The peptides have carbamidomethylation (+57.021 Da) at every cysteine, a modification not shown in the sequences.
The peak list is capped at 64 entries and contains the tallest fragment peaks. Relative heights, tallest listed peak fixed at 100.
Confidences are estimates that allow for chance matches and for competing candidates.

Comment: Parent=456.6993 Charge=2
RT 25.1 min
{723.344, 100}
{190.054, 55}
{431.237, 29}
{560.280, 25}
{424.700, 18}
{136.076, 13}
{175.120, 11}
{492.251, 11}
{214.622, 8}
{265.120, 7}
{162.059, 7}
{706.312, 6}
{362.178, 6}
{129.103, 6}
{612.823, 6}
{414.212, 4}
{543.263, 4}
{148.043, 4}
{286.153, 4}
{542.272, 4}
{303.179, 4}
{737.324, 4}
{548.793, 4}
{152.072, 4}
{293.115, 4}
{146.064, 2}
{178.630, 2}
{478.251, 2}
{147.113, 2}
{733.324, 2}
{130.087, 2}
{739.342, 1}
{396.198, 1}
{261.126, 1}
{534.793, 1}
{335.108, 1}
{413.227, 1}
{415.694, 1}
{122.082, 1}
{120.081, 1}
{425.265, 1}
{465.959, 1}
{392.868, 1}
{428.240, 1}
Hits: {"(+42.01)-M(+15.99)YEQQR": 0.99}
Mass error: +3.6 ppm
From protein: Charged multivesicular body protein 5 (CHMP5, Q9NZZ3)
Taxon: Homo sapiens
Interpreted peaks: imm. Y (136.076), a1 (162.059), y1 (175.120), b1 (190.054), int. YE-CO (265.120), y2-NH3 (286.153), int. YE (293.115), y2 (303.179), b2-H2O (335.108), y5^2 (362.178), y3-H2O (413.227), y3-NH3 (414.212), parent-CH4SO^2 (424.700), y3 (431.237), y4-H2O (542.272), y4 (560.280), y5-NH3 (706.312), y5 (723.344)

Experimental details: The specimen is from Homo sapiens. Proteolytic enzyme: trypsin. These are HCD spectra.